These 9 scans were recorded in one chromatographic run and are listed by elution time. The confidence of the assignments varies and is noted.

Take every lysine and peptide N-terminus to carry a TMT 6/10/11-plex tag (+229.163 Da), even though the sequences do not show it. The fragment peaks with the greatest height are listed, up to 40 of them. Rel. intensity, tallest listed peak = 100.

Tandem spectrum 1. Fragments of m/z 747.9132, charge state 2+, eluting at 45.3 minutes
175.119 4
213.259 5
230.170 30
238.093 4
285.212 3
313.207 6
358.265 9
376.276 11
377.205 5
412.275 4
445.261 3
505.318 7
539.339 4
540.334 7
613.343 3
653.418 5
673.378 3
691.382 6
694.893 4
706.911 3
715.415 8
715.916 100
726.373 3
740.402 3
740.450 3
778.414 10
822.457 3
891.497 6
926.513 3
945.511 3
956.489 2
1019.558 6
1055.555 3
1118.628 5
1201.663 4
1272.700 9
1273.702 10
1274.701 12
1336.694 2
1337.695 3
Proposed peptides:
  M[Oxidation]VQLSGEEK (confidence 99%)
Modified residues: oxidation on M1
Cleavages seen: 7 of 8
Annotation: 376.276 y1 | 505.318 y2 | 691.382 y4 | 778.414 y5 | 891.497 y6 | 1019.558 y7 | 1118.628 y8 | 377.205 b1 | 358.265 y1-H2O | 673.378 y4-H2O | 412.275 b2-CH4SO | 540.334 b3-CH4SO | 653.418 b4-CH4SO | 740.450 b5-CH4SO | 926.513 b7-CH4SO | 1055.555 b8-CH4SO | 715.916 parent-CH4SO²⁺ | 230.170 tag ion

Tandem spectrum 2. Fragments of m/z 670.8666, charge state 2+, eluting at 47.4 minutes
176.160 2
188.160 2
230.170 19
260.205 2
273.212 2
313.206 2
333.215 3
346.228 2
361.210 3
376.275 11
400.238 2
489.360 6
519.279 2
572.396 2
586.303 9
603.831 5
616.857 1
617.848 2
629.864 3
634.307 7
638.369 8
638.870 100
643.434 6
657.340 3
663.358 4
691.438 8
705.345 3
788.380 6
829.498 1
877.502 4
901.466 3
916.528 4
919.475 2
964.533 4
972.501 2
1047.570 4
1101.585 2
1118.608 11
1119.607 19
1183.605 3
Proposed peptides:
  MSADAM[Oxidation]LK (confidence 80%)
  M[Oxidation]SADAMLK (confidence 10%)
Annotation for the first candidate: 376.275 y1 | 489.360 y2 | 361.210 b1 | 519.279 b3 | 634.307 b4 | 705.345 b5 | 572.396 y3-CH4SO | 643.434 y4-CH4SO | 829.498 y6-CH4SO | 916.528 y7-CH4SO | 788.380 b6-CH4SO | 901.466 b7-CH4SO | 333.215 a1 | 638.870 parent-CH4SO²⁺ | 230.170 tag ion

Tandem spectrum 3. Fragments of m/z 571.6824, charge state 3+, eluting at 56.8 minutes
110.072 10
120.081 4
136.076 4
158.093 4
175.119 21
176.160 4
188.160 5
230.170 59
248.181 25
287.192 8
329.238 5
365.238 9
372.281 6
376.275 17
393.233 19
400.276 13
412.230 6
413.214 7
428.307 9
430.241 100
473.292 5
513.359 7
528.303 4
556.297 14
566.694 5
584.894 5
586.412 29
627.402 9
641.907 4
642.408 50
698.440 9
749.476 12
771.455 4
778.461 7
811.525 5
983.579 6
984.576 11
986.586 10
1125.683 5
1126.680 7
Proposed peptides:
  GIINAIKDPSAR (confidence 99%)
Modified residues: only the fixed ones
Cleavages seen: 9 of 11
Annotation: 175.119 y1 | 430.241 y4 | 287.192 b1 | 400.276 b2 | 513.359 b3 | 627.402 b4 | 698.440 b5 | 811.525 b6 | 584.894 b7²⁺ | 642.408 b8²⁺ | 158.093 y1-NH3 | 412.230 y4-H2O | 413.214 y4-NH3 | 372.281 a2 | 473.292 internal-KD | 230.170 tag ion

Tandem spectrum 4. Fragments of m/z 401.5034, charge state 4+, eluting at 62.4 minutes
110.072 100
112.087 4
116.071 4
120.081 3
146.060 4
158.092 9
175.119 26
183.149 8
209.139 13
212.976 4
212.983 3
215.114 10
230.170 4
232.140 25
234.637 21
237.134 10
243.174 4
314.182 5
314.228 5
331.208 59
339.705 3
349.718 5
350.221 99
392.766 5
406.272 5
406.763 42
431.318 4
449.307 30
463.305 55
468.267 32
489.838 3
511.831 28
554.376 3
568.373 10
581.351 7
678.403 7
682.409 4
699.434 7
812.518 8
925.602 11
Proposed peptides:
  VRVDLLPLHVGR (confidence 99%)
Modified residues: only the fixed ones
Cleavages seen: 9 of 11
Annotation: 175.119 y1 | 232.140 y2 | 331.208 y3 | 468.267 y4 | 234.637 y4²⁺ | 581.351 y5 | 678.403 y6 | 339.705 y6²⁺ | 243.174 b2²⁺ | 699.434 b4 | 350.221 b4²⁺ | 812.518 b5 | 406.763 b5²⁺ | 925.602 b6 | 463.305 b6²⁺ | 511.831 b7²⁺ | 568.373 b8²⁺ | 158.092 y1-NH3 | 215.114 y2-NH3 | 314.182 y3-NH3 | 682.409 b4-NH3 | 209.139 internal-HV-CO | 237.134 internal-HV | 110.072 H immonium | 112.087 R-NH3 immonium | 230.170 tag ion

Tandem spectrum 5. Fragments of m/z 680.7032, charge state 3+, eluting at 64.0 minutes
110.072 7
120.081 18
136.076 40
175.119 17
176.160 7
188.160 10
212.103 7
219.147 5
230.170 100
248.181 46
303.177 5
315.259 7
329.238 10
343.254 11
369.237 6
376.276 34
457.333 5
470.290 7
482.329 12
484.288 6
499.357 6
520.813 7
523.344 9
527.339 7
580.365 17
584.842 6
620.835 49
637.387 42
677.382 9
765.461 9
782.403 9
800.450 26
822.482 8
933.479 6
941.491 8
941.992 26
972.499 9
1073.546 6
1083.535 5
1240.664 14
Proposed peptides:
  IRPWGQTGDYGGFK (confidence 99%)
Modified residues: only the fixed ones
Cleavages seen: 9 of 13
Annotation: 376.276 y1 | 523.344 y2 | 580.365 y3 | 637.387 y4 | 800.450 y5 | 972.499 y7 | 1073.546 y8 | 343.254 b1 | 499.357 b2 | 484.288 b6²⁺ | 1240.664 b9 | 620.835 b9²⁺ | 482.329 b2-NH3 | 765.461 b4-NH3 | 822.482 b5-NH3 | 315.259 a1 | 120.081 F immonium | 136.076 Y immonium | 230.170 tag ion

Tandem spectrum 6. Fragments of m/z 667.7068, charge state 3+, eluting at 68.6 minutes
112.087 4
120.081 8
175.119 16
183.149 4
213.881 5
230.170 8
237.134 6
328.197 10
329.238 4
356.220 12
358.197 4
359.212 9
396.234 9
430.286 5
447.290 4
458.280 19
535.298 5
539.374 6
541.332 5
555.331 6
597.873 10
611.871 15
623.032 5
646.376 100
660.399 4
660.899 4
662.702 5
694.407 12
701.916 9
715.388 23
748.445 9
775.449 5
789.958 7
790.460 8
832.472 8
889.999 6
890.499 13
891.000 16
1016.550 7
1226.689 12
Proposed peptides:
  EVPRPLSTLPM[Oxidation]FNVR (confidence 99%)
Modified residues: oxidation on M11
Cleavages seen: 8 of 14
Annotation: 175.119 y1 | 535.298 y4 | 359.212 b1 | 458.280 b2 | 555.331 b3 | 356.220 b4²⁺ | 611.871 b9²⁺ | 660.399 b10²⁺ | 1016.550 y9-CH4SO | 1226.689 y11-CH4SO | 715.388 y12-NH3²⁺ | 694.407 b4-NH3 | 396.234 b5-NH3²⁺ | 430.286 a2 | 646.376 parent-CH4SO³⁺ | 112.087 R-NH3 immonium | 120.081 F immonium | 230.170 tag ion | 660.899 b10²⁺ iso1

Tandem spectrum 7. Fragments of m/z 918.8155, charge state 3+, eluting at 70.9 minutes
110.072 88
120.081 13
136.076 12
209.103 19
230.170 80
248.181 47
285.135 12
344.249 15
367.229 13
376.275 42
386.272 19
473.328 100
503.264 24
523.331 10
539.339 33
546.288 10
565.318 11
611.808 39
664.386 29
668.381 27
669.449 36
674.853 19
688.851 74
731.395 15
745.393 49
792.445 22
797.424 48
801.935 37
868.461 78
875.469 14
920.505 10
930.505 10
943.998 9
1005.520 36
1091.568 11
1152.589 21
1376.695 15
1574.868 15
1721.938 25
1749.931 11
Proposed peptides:
  RHPYFYGPELLFHAEEYK (confidence 99%)
Modified residues: only the fixed ones
Cleavages seen: 11 of 17
Annotation: 376.275 y1 | 539.339 y2 | 668.381 y3 | 797.424 y4 | 868.461 y5 | 1005.520 y6 | 503.264 y6²⁺ | 1152.589 y7 | 386.272 b1 | 523.331 b2 | 1376.695 b9 | 688.851 b9²⁺ | 745.393 b10²⁺ | 801.935 b11²⁺ | 1749.931 b12 | 875.469 b12²⁺ | 943.998 b13²⁺ | 1721.938 a12 | 209.103 internal-HA | 285.135 internal-FH | 110.072 H immonium | 120.081 F immonium | 136.076 Y immonium | 230.170 tag ion
Likely co-fragmented peptide: YTAVQQGNMAVTVTYGGDPVPK, 3+, precursor 918.81. Ions: 473.328 y2 | 565.318 b3 | 664.386 b4 | 669.449 y4 | 792.445 b5 | 920.505 b6 | 1091.568 b8

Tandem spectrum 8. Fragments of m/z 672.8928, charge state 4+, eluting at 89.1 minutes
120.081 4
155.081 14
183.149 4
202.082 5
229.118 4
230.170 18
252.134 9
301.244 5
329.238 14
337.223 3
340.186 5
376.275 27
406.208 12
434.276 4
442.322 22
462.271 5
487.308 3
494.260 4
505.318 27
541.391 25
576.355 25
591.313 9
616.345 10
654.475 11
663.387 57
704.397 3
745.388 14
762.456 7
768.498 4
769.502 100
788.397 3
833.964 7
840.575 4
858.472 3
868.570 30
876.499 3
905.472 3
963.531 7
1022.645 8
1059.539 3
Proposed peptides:
  VIVLDVPGPPGPIEISNVSAEK (confidence 99%)
Modified residues: only the fixed ones
Cleavages seen: 14 of 21
Annotation: 376.275 y1 | 505.318 y2 | 576.355 y3 | 663.387 y4 | 762.456 y5 | 876.499 y6 | 963.531 y7 | 833.964 y14²⁺ | 329.238 b1 | 442.322 b2 | 541.391 b3 | 654.475 b4 | 769.502 b5 | 868.570 b6 | 1022.645 b8 | 487.308 y2-H2O | 301.244 a1 | 840.575 a6 | 155.081 internal-PG | 202.082 internal-SN | 229.118 internal-LD | 252.134 internal-PGP | 340.186 internal-PIE | 406.208 internal-PGPPG | 462.271 internal-PPGPI | 494.260 internal-PGPIE | 591.313 internal-PPGPIE | 230.170 tag ion

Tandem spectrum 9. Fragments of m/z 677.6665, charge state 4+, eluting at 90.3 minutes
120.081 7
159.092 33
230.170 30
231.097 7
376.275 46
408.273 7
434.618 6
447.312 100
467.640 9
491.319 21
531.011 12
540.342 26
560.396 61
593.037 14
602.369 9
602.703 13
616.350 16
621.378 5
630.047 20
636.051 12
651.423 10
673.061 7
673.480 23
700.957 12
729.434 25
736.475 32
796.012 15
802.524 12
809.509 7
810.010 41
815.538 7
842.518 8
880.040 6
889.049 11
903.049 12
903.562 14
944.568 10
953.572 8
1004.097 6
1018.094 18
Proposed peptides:
  LKDKEVAFWTELLAK (confidence 99%)
Modified residues: only the fixed ones
Cleavages seen: 11 of 14
Annotation: 376.275 y1 | 447.312 y2 | 560.396 y3 | 673.480 y4 | 802.524 y5 | 903.562 y6 | 815.538 b3 | 408.273 b3²⁺ | 651.423 b5²⁺ | 434.618 b5³⁺ | 700.957 b6²⁺ | 467.640 b6³⁺ | 736.475 b7²⁺ | 491.319 b7³⁺ | 810.010 b8²⁺ | 540.342 b8³⁺ | 903.049 b9²⁺ | 602.369 b9³⁺ | 953.572 b10²⁺ | 636.051 b10³⁺ | 1018.094 b11²⁺ | 944.568 b10-H2O²⁺ | 231.097 internal-TE | 120.081 F immonium | 159.092 W immonium | 230.170 tag ion | 602.703 b9³⁺ iso1

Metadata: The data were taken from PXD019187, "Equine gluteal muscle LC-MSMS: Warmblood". The sample material stems from Equus caballus. The study asks which molecular changes drive myofibrillar myopathy (MFM) in Warmblood horses. Gluteus medius biopsies from 5 MFM and 4 control Warmblood horses were profiled by TMT10 quantitative proteomics alongside a separate mRNA-seq dataset. The sample: strain: Warmblood; material: gluteus medius muscle; mixed groups: myofibrillar myopathy and control horses in one TMT10 set; extract: RIPA buffer protein extract, tryptic peptides. Digestion: trypsin. Acquisition instrument: Q Exactive HF.